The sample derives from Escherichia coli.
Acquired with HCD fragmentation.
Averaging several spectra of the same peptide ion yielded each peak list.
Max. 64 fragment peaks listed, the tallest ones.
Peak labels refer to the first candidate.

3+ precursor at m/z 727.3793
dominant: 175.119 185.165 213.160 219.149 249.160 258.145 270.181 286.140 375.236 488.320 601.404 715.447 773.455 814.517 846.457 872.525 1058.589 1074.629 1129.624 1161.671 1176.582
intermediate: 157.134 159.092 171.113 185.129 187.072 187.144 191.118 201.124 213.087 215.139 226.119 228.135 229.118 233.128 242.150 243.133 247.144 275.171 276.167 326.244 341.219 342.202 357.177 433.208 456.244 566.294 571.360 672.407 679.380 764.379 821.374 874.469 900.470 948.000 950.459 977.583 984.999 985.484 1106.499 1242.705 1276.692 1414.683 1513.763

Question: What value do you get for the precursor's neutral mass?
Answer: Take the m/z, subtract 1.00728, multiply what remains by 3, and you get 2179.116 Da.

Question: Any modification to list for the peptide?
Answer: Nope.

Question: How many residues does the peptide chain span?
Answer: The peptide is 19 residues long.

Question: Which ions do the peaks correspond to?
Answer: 175.12 y1, 258.15 a3, 276.17 y2, 286.14 b3, 326.24 internal LIV, 341.22 internal NLI, 375.24 y3, 433.21 b4, 488.32 y4, 601.40 y5, 715.45 y6, 814.52 y7, 874.47 y15^2, 948.00 y16^2, 977.58 y8, 1074.63 y9, 1106.50 b10, 1161.67 y10, 1276.69 y11

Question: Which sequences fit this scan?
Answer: DGIFVEDKDSPYVNLIVTR [99%]

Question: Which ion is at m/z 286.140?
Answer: m/z 286.140 is identified as b3, representing the first 3 residues (DGI), charge 1+.

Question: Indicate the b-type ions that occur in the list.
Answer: b3, b4 and b10.